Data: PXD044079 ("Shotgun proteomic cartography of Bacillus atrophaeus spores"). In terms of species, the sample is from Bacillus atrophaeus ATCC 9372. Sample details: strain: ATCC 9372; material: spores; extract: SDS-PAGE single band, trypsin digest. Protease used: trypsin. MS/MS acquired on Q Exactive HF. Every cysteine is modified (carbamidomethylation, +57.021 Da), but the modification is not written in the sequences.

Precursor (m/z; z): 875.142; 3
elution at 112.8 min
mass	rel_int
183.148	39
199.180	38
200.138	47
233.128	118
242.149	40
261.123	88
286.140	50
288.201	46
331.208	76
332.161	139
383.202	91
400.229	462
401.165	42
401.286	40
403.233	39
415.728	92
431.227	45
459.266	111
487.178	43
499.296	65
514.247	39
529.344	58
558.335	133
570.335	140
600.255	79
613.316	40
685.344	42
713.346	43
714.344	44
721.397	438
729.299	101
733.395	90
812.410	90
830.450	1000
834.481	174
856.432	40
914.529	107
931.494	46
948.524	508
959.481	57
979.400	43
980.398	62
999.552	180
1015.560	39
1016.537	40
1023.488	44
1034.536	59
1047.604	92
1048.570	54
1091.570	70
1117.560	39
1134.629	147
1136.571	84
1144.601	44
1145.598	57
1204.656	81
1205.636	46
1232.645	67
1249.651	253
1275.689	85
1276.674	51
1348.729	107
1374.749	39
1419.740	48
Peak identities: [(331.208, "y3"), (459.266, "y4"), (558.335, "y5"), (721.397, "y6"), (834.481, "y7"), (948.524, "y8"), (1134.629, "y10"), (1249.651, "y11"), (1348.729, "y12"), (1091.570, "b10"), (1204.656, "b11"), (1275.689, "b12"), (1374.749, "b13"), (931.494, "y8-NH3"), (1016.537, "b9-H2O"), (242.149, "int. GLA"), (286.140, "int. AVD")]
Putative IDs:
1. VKYTVDQTVGLAVDSVNIYVQGVR (very strong)
Formula: C117H191N31O37; Intensity explained: 35%; Taxon: Bacillus atrophaeus; Observed mass: 2622.404 Da; Order not fixed by the main ion series: V1-G10, S15-V16, G22-R24
Apparently also in the isolation window: AQDGDILVAGGMESMSNIPYAVPAGR (3+), giving y4 400.229, b5 487.178, y5 499.296, y6 570.335, b7 713.346, y7 733.395, b8 812.410, y8 830.450, y11 1144.601